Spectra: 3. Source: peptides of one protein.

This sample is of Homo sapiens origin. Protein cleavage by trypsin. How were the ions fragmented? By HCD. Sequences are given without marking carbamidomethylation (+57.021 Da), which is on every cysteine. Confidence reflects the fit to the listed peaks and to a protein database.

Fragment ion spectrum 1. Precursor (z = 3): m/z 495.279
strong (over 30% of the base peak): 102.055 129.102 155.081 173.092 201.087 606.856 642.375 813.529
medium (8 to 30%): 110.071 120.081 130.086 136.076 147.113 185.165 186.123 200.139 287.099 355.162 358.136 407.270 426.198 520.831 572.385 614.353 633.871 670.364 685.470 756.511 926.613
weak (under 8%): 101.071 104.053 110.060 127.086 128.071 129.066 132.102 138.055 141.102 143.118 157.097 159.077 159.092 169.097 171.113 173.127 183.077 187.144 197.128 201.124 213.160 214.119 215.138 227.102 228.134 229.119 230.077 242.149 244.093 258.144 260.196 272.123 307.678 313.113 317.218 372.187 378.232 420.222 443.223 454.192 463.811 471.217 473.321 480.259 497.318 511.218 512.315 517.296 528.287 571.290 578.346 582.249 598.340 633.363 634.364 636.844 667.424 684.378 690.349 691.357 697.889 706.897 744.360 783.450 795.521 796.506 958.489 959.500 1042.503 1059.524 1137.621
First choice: AEAGDNLGALVRGLK
Probability correct: 99%
Next best: none close
Peak assignments: 101.071 -> internal AG-CO | 102.055 -> immonium E | 129.066 -> internal AG | 129.102 -> y1-H2O | 130.086 -> y1-NH3 | 143.118 -> internal LG-CO | 147.113 -> y1 | 171.113 -> internal LG | 173.092 -> a2 | 183.077 -> b2-H2O | 185.165 -> internal LV-CO | 200.139 -> internal NL-CO | 201.087 -> b2 | 213.160 -> internal LV | 228.134 -> internal NL | 230.077 -> internal DN | 242.149 -> internal LGA | 244.093 -> internal AGD | 260.196 -> y2 | 272.123 -> b3 | 287.099 -> internal GDN | 317.218 -> y3 | 358.136 -> internal AGDN | 407.270 -> y8++ | 463.811 -> y9++ | 473.321 -> y4 | 512.315 -> y10-NH3++ | 520.831 -> y10++ | 572.385 -> y5 | 578.346 -> y11++ | 598.340 -> y12-NH3++ | 606.856 -> y12++ | 633.363 -> y13-H2O++ | 642.375 -> y13++ | 685.470 -> y6 | 697.889 -> y14-H2O++ | 706.897 -> y14++ | 756.511 -> y7 | 796.506 -> y8-NH3 | 813.529 -> y8 | 926.613 -> y9

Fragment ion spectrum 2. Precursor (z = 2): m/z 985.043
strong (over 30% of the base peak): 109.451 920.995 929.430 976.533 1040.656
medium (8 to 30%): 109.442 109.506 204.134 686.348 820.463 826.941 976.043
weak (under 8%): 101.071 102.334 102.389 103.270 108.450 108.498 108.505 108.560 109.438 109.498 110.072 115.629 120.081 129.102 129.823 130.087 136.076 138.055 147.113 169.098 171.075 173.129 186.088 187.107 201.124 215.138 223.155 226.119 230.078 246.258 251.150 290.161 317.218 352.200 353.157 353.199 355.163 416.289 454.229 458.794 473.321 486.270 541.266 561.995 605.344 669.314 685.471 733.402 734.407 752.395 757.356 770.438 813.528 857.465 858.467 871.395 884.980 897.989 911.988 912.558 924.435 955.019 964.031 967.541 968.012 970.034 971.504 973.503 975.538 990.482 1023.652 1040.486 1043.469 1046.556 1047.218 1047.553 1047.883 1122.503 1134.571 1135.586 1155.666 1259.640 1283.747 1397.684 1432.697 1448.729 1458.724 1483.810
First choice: SLERAEAGDNLGALVRGLK
Probability correct: 98%
Next best: none close
Peak assignments: 129.102 -> y1-H2O | 130.087 -> y1-NH3 | 147.113 -> y1 | 173.129 -> a2 | 201.124 -> b2 | 230.078 -> internal DN | 317.218 -> y3 | 473.321 -> y4 | 486.270 -> b4 | 669.314 -> b6-NH3 | 685.471 -> y6 | 686.348 -> b6 | 733.402 -> y15-H2O++ | 813.528 -> y8 | 820.463 -> y16++ | 826.941 -> b16++ | 884.980 -> y17++ | 911.988 -> b18++ | 929.430 -> b9 | 976.043 -> p-H2O++ | 976.533 -> p-NH3++ | 1040.656 -> y10 | 1043.469 -> b10 | 1155.666 -> y11 | 1283.747 -> y13 | 1397.684 -> b14 | 1483.810 -> y15

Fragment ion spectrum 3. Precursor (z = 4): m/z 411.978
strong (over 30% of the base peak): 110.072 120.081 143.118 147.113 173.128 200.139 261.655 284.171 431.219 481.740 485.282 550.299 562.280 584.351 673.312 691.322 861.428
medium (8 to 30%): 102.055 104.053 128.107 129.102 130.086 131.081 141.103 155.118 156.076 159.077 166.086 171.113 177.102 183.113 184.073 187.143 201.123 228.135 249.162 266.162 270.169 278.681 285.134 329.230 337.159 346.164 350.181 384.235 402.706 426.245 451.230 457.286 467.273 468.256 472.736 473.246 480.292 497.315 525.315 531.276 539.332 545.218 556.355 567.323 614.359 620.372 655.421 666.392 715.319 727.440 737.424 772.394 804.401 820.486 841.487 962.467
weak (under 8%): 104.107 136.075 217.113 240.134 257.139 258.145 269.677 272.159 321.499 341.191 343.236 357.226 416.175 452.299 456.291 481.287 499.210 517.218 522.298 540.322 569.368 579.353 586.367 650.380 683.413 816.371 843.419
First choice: NIRTVVTGIEMFHK
Probability correct: 99%
Next best: none close
Peak assignments: 102.055 -> immonium E | 104.053 -> immonium M | 110.072 -> immonium H | 120.081 -> immonium F | 129.102 -> y1-H2O | 130.086 -> y1-NH3 | 131.081 -> internal TG-CO | 143.118 -> internal GI-CO | 147.113 -> y1 | 159.077 -> internal TG | 171.113 -> internal GI | 173.128 -> internal TV-CO | 183.113 -> internal TV-H2O | 200.139 -> a2 | 201.123 -> internal TV | 228.135 -> b2 | 240.134 -> internal VTG-H2O | 257.139 -> internal FH-CO | 258.145 -> internal VTG | 266.162 -> y2-H2O | 272.159 -> internal TGI | 284.171 -> y2 | 285.134 -> internal FH | 321.499 -> y8+++ | 337.159 -> y5-H2O++ | 346.164 -> y5++ | 357.226 -> internal RTV | 384.235 -> b3 | 402.706 -> y6++ | 416.175 -> internal MFH | 431.219 -> y7++ | 456.291 -> internal RTVV | 457.286 -> a4 | 467.273 -> b4-H2O | 468.256 -> b4-NH3 | 472.736 -> y8-H2O++ | 481.740 -> y8++ | 485.282 -> b4 | 531.276 -> y9++ | 545.218 -> internal EMFH | 556.355 -> a5 | 562.280 -> y4 | 567.323 -> b5-NH3 | 584.351 -> b5 | 655.421 -> a6 | 666.392 -> b6-NH3 | 673.312 -> y5-H2O | 683.413 -> b6 | 691.322 -> y5 | 804.401 -> y6 | 841.487 -> b8 | 843.419 -> y7-H2O | 861.428 -> y7 | 962.467 -> y8

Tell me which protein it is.
Elongation factor Tu, mitochondrial (TUFM, P49411).

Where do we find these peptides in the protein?
NIRTVVTGIEMFHK (301-314), SLERAEAGDNLGALVRGLK (315-333), AEAGDNLGALVRGLK (319-333).

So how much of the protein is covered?
33 of its 455 residues (7%).